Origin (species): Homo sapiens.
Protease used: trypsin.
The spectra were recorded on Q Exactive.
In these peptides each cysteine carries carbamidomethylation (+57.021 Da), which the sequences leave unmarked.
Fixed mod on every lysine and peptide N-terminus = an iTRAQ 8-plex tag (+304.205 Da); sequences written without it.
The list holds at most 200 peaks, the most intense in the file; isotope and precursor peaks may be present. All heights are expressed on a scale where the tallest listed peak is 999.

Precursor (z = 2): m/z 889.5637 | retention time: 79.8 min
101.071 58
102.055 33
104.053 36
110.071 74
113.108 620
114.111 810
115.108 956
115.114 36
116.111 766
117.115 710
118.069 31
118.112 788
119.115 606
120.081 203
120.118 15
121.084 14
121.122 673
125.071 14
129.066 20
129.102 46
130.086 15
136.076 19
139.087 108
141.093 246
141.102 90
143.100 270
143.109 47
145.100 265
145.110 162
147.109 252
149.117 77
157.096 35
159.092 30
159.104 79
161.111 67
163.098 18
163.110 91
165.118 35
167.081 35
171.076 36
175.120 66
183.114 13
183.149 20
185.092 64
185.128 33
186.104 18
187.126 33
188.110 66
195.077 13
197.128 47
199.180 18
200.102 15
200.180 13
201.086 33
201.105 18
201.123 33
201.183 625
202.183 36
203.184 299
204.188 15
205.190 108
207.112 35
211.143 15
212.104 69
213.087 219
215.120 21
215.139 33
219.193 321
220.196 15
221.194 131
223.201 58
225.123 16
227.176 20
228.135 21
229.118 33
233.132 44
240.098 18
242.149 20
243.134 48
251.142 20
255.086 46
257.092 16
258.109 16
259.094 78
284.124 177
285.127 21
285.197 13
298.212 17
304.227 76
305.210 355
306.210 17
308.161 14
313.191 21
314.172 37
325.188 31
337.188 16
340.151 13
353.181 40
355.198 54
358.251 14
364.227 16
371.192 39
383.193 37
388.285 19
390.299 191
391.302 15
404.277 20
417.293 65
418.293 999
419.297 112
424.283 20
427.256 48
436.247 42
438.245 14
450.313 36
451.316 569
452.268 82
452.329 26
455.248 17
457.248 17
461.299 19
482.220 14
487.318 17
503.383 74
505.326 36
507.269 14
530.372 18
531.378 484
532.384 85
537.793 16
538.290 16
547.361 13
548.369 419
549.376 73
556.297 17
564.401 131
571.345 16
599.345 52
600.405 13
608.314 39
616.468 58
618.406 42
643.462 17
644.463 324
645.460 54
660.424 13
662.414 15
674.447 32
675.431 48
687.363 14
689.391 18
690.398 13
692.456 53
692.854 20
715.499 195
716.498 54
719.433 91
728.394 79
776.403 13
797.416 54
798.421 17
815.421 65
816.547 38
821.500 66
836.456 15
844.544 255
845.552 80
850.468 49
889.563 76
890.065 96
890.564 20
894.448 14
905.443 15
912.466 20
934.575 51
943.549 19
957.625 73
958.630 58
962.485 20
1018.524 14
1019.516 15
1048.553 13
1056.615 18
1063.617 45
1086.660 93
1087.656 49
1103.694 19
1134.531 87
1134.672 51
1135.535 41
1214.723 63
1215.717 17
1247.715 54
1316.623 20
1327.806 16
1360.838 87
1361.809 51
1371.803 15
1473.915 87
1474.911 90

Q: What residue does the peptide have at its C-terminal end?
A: Lysine, written K.

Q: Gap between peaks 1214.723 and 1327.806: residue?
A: The two peaks differ by 113.083; this matches leucine or isoleucine (L/I), residue mass 113.084.

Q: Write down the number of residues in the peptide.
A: It has 10 residues.

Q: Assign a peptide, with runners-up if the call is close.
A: ILLAELEQLK, probability 0.99

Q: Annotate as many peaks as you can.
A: [(101.07, "Q immonium"), (102.06, "E immonium"), (113.11, "reporter"), (114.11, "reporter"), (115.11, "reporter"), (115.11, "reporter"), (116.11, "reporter"), (117.12, "reporter"), (118.11, "reporter"), (119.12, "reporter"), (120.12, "reporter"), (121.12, "reporter"), (298.21, "int. LLA"), (305.21, "intact tag"), (306.21, "intact tag+i"), (314.17, "int. LAE"), (353.18, "int. LEQ-H2O"), (371.19, "int. LEQ"), (390.30, "a1"), (391.30, "a1+i"), (418.29, "b1"), (419.30, "b1+i"), (427.26, "int. LLAE"), (451.32, "y1"), (503.38, "a2"), (531.38, "b2"), (532.38, "b2+i"), (564.40, "y2"), (616.47, "a3"), (644.46, "b3"), (645.46, "b3+i"), (674.45, "y3-H2O"), (675.43, "y3-NH3"), (692.46, "y3"), (715.50, "b4"), (716.50, "b4+i"), (816.55, "a5"), (821.50, "y4"), (844.54, "b5"), (845.55, "b5+i"), (889.56, "precursor(2+)"), (890.07, "precursor(2+)+i"), (890.56, "precursor(2+)+2i"), (934.58, "y5"), (957.63, "b6"), (958.63, "b6+i"), (1063.62, "y6"), (1086.66, "b7"), (1087.66, "b7+i"), (1134.67, "y7"), (1214.72, "b8"), (1215.72, "b8+i"), (1327.81, "b9"), (1360.84, "y9")]